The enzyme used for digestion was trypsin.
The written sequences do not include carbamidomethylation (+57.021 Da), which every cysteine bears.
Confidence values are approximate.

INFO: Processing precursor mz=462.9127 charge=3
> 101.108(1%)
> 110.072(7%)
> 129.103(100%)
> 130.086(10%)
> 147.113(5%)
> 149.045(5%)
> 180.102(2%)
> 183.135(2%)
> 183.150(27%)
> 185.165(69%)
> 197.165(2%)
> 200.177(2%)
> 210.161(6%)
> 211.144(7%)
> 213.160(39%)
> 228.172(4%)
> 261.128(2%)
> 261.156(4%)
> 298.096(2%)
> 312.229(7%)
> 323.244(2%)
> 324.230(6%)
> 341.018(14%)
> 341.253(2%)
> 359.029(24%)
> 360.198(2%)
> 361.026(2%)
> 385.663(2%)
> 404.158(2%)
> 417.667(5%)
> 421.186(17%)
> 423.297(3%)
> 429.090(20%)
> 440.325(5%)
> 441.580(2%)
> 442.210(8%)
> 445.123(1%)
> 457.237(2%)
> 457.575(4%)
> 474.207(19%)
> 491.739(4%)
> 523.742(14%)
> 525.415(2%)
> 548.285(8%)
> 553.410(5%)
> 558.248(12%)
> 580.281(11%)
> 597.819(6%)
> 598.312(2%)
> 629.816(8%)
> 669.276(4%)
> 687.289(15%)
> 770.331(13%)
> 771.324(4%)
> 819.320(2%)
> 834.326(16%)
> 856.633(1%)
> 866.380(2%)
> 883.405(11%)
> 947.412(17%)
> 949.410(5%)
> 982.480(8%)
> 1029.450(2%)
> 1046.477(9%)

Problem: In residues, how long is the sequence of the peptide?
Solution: The peptide is 11 residues long.

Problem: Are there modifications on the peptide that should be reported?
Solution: Yes. Modification list: oxidation on M6.

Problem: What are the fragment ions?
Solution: 147.11 -> y1; 261.16 -> y2; 421.19 -> y3; 558.25 -> y4; 687.29 -> y5; 834.33 -> y6; 417.67 -> y6²⁺; 947.41 -> y7; 474.21 -> y7²⁺; 1046.48 -> y8; 523.74 -> y8²⁺; 580.28 -> y9²⁺; 629.82 -> y10²⁺; 228.17 -> b2; 341.25 -> b3; 440.33 -> b4; 553.41 -> b5; 129.10 -> y1-H2O; 130.09 -> y1-NH3; 404.16 -> y3-NH3; 669.28 -> y5-H2O; 770.33 -> y6-CH4SO; 883.41 -> y7-CH4SO; 442.21 -> y7-CH4SO²⁺; 982.48 -> y8-CH4SO; 1029.45 -> y8-NH3; 548.29 -> y9-CH4SO²⁺; 597.82 -> y10-CH4SO²⁺; 210.16 -> b2-H2O; 211.14 -> b2-NH3; 323.24 -> b3-H2O; 324.23 -> b3-NH3; 423.30 -> b4-NH3; 101.11 -> a1; 200.18 -> a2; 525.42 -> a5; 441.58 -> p-CH4SO³⁺; 457.24 -> p-NH3³⁺; 312.23 -> internal VIV; 360.20 -> internal VIM(ox); 110.07 -> Imm-H

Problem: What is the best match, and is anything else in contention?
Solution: KVIVIM(ox)EHCNK
ID confidence: 99%